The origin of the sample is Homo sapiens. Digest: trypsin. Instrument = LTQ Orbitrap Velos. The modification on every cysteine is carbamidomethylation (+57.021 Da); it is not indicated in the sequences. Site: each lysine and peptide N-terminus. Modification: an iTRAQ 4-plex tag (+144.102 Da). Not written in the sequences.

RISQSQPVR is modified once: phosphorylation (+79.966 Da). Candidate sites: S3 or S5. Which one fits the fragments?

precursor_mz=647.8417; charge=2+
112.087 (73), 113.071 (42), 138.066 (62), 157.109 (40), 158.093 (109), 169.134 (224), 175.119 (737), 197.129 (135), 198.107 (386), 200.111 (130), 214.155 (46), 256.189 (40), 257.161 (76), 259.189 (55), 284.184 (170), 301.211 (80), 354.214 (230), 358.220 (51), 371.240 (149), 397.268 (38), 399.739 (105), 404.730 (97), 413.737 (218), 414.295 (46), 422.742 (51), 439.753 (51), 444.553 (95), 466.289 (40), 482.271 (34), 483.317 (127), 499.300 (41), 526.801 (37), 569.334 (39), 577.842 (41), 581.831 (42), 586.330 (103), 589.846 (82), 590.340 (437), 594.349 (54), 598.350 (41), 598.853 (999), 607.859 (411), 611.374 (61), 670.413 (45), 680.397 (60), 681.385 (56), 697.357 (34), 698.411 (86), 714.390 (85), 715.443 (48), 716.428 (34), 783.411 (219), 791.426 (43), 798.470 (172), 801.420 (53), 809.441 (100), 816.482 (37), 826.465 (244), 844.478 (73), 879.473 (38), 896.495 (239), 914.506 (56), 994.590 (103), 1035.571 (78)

The ions y5 at 586.330 and y6 at 714.390 fit S3 and not S5. Answer: S3 (RIS(ph)QSQPVR).

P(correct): 0.99
Fragment matches: 112.087 imm. R-NH3; 157.109 y1-H2O; 158.093 y1-NH3; 169.134 PV-CO internal; 175.119 y1; 197.129 PV internal; 257.161 y2-NH3; 301.211 b1; 354.214 y3-NH3; 371.240 y3; 397.268 b2-NH3; 413.737 b6-H3PO4^2; 414.295 b2; 482.271 y4-NH3; 483.317 b3-H3PO4; 499.300 y4; 586.330 y5; 598.853 precursor-H3PO4^2; 611.374 b4-H3PO4; 697.357 y6-NH3; 698.411 b5-H3PO4; 714.390 y6; 783.411 y7-H3PO4; 826.465 b6-H3PO4; 896.495 y8-H3PO4